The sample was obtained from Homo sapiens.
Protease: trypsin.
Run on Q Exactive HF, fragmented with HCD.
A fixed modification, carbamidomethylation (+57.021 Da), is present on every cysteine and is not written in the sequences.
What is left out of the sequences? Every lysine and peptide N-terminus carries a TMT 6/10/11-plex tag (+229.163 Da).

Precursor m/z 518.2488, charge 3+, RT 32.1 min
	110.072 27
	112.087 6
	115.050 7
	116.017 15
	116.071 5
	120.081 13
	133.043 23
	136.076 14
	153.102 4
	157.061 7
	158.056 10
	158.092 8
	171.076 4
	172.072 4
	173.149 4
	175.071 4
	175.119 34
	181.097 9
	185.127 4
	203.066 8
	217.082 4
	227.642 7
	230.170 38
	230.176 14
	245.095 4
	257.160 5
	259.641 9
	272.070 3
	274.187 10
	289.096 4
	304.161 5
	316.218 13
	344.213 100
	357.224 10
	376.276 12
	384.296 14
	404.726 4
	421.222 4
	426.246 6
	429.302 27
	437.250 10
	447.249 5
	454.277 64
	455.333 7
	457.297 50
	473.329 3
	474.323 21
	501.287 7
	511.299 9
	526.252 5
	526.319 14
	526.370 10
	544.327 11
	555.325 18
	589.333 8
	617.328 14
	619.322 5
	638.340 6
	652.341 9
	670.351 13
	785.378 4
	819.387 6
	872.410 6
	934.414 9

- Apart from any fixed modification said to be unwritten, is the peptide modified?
  Yes. Modification list: oxidation on M9.

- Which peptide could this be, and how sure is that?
  NLCSDDTPM(ox)VR (prob. 99%)

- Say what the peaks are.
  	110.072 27 none
	112.087 6 R-NH3 immonium
	115.050 7 none
	116.017 15 none
	116.071 5 none
	120.081 13 none
	133.043 23 C(cam) immonium
	136.076 14 none
	153.102 4 none
	157.061 7 none
	158.056 10 none
	158.092 8 y1-NH3+
	171.076 4 none
	172.072 4 none
	173.149 4 none
	175.071 4 none
	175.119 34 y1+
	181.097 9 none
	185.127 4 none
	203.066 8 none
	217.082 4 none
	227.642 7 y4-CH4SO++
	230.170 38 intact tag
	230.176 14 none
	245.095 4 none
	257.160 5 y2-NH3+
	259.641 9 y4++
	272.070 3 none
	274.187 10 y2+
	289.096 4 none
	304.161 5 none
	316.218 13 a1+
	344.213 100 b1+
	357.224 10 y3-CH4SO+
	376.276 12 none
	384.296 14 none
	404.726 4 none
	421.222 4 y3+
	426.246 6 none
	429.302 27 a2+
	437.250 10 none
	447.249 5 none
	454.277 64 y4-CH4SO+
	455.333 7 none
	457.297 50 b2+
	473.329 3 none
	474.323 21 none
	501.287 7 none
	511.299 9 none
	526.252 5 none
	526.319 14 none
	526.370 10 none
	544.327 11 none
	555.325 18 y5-CH4SO+
	589.333 8 a3+
	617.328 14 b3+
	619.322 5 y5+
	638.340 6 none
	652.341 9 none
	670.351 13 y6-CH4SO+
	785.378 4 y7-CH4SO+
	819.387 6 b5+
	872.410 6 y8-CH4SO+
	934.414 9 b6+